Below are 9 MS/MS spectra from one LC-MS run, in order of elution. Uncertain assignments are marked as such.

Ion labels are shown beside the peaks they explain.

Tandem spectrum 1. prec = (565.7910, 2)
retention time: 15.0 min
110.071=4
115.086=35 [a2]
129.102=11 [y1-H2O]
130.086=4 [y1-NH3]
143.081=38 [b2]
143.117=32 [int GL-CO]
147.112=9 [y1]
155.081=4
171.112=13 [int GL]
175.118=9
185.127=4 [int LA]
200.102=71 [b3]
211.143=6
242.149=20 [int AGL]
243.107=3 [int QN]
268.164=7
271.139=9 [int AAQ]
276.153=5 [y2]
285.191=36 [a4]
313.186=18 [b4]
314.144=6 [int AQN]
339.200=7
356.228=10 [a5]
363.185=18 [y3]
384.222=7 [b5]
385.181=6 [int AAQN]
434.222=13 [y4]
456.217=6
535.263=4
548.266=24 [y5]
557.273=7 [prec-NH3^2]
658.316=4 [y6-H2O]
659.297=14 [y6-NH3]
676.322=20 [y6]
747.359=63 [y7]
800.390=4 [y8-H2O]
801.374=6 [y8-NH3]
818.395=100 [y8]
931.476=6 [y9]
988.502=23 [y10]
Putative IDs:
1. AAGLAAQNASEK	0.99
Modified residues: none | Chemical formula: C46H79N15O18 | Explained intensity: 93% | Peptide ends: one end was not made by the enzyme

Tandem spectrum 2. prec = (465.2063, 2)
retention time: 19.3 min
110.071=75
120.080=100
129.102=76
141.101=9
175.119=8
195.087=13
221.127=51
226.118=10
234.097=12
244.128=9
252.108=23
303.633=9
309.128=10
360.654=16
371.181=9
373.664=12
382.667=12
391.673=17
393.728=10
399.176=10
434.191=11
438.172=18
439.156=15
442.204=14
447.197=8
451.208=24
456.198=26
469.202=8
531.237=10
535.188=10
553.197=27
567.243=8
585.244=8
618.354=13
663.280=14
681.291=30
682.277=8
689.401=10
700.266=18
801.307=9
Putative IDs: unassigned

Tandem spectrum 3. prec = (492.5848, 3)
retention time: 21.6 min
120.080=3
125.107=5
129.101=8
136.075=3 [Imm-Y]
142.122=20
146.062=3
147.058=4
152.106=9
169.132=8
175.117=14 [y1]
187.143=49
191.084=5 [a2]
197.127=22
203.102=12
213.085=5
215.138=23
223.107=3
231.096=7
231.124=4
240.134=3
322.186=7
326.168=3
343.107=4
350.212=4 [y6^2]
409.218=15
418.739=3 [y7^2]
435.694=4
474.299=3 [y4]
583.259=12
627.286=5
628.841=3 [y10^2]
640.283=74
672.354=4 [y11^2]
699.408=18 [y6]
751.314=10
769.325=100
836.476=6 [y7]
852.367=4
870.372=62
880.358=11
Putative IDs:
1. MSYEKHPQVSIR isolated at M+1	0.85
2. another sequence or form	0.15
Modified residues: none | Chemical formula: C64H103N19O19S | Explained intensity: 11%

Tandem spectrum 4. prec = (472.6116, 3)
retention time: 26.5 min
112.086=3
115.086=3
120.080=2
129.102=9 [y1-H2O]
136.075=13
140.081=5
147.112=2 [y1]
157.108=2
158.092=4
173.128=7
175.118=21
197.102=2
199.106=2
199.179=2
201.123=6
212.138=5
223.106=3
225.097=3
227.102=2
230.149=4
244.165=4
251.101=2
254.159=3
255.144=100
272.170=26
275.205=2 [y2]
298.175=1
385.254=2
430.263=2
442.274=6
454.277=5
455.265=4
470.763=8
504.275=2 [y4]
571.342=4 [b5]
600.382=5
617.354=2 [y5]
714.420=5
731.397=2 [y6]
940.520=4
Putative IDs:
1. KLITDLNLNDKK isolated at M+1	0.90
Modified residues: none | Chemical formula: C62H111N17O20 | Explained intensity: 8%

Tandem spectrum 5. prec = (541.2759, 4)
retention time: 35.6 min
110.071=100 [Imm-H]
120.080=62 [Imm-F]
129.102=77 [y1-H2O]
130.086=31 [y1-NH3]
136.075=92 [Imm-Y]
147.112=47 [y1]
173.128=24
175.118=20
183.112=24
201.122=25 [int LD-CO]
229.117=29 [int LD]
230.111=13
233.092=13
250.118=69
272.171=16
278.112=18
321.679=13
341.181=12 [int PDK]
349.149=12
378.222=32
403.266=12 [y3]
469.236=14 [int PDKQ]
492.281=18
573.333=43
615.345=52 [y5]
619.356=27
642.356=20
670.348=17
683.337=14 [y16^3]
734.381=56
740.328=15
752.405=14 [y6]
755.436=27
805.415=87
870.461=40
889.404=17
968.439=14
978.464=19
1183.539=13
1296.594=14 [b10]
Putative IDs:
1. LNQDRFLDMYLHPDKQK isolated at M+1	0.80
2. LN[+0.9840]QDRFLDMYLHPDKQK	0.10
Deamidation and a 13C precursor both add about 1 Da.

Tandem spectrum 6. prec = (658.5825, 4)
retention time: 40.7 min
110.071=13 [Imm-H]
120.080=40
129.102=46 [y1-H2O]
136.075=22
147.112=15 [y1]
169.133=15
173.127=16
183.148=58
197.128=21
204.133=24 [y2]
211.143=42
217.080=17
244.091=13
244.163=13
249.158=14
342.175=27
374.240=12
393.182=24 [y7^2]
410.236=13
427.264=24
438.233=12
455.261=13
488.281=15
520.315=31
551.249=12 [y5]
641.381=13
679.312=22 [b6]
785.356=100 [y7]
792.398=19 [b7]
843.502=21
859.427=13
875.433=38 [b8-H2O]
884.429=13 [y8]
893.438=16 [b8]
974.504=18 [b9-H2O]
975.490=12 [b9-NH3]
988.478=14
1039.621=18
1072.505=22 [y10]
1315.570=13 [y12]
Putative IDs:
1. DAQNHLITVPIINESTVPHEMSGK isolated at M+1	0.90
Modified residues: none | Chemical formula: C113H184N32O38S | Explained intensity: 45%

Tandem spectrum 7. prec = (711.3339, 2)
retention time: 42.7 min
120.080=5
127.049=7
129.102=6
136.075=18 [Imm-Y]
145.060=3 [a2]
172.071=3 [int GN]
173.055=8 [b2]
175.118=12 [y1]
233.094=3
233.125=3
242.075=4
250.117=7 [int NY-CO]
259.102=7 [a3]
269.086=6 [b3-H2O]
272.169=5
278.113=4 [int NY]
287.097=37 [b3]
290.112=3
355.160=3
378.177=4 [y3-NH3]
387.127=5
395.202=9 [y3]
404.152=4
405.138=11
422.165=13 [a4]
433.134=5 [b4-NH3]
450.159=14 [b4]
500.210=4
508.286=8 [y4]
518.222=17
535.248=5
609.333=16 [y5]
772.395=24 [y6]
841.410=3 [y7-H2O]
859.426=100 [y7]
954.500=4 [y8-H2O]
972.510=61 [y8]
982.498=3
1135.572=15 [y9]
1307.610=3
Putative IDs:
1. N[+0.9840]GNYLSYTLGYR	0.85
2. NGN[+0.9840]YLSYTLGYR	0.10
The doubt is over which residue is modified.
Modified residues: deamidation on N1 | Chemical formula: C64H92N16O21 | Explained intensity: 81%

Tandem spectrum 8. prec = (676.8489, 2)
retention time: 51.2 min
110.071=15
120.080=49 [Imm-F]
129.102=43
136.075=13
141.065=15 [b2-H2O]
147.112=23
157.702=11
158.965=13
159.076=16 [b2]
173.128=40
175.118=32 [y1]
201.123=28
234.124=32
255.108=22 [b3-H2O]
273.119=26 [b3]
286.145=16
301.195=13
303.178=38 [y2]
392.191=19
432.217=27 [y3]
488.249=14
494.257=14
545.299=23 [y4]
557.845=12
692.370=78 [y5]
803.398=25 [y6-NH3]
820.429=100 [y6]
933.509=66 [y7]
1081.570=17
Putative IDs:
1. GTNFLQFLEQR	0.99
Modified residues: none | Chemical formula: C61H93N17O18 | Explained intensity: 61% | Peptide ends: one end was not made by the enzyme

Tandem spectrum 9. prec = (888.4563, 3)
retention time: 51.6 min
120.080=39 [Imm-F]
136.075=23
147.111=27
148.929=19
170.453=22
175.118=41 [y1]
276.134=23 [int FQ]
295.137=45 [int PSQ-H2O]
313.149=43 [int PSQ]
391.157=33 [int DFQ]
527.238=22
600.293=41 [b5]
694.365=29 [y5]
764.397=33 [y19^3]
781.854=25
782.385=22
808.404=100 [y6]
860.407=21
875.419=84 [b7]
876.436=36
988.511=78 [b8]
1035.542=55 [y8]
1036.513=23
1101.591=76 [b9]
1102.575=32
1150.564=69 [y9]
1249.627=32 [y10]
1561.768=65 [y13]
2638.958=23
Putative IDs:
1. KNEIDFQLIPSQVDNLNFMQLR isolated at M+1	0.90
Modified residues: none | Chemical formula: C118H188N32O36S | Explained intensity: 75%

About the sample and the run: Cleaved with trypsin. Fragmentation was carried out by HCD, with Orbitrap Exploris 480 as the instrument.